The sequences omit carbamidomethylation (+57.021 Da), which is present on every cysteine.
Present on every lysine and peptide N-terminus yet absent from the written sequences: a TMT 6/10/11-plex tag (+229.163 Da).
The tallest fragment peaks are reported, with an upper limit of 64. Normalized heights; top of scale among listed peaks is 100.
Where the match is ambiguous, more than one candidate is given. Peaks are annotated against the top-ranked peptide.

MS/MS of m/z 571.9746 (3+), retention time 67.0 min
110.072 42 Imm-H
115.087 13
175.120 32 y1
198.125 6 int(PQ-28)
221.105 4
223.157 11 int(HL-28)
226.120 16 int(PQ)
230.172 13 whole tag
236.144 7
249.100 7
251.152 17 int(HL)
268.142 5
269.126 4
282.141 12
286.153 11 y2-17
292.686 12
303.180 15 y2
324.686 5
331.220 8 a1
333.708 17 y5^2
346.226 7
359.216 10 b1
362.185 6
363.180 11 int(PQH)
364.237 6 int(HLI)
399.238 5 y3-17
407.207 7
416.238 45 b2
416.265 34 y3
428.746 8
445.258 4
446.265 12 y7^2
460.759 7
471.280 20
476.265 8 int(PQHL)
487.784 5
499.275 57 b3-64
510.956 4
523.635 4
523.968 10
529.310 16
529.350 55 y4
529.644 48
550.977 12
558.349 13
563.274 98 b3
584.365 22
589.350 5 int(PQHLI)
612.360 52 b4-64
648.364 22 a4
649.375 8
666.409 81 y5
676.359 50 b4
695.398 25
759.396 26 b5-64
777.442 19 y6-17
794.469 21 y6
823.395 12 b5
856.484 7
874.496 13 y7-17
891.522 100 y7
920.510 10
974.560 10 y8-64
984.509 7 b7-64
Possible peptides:
- EGM[Oxidation]IM[Oxidation]PQHLIQR (0.99)
Error: +6.7 ppm
Matched intensity: 75%
Backbone bonds with an ion: 11 of 11
Protein: Acetolactate synthase (Dhaf_3617, B8FQU7)
Residues: 365-376
Organism: Desulfitobacterium hafniense
Measured neutral mass: 1712.902 Da

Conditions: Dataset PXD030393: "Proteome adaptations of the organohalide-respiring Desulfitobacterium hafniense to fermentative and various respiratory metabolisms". The analysed material came from Desulfitobacterium hafniense DCB-2. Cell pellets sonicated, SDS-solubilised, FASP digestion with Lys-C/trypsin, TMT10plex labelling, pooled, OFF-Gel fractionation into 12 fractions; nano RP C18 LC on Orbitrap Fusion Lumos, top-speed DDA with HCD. Sample details: strain: DCB-2; material: cells; extract: OFF-Gel peptide fraction; fraction: 09. Cleavage enzyme: trypsin. Instrument used: Orbitrap Fusion Lumos. Fragmentation used: HCD.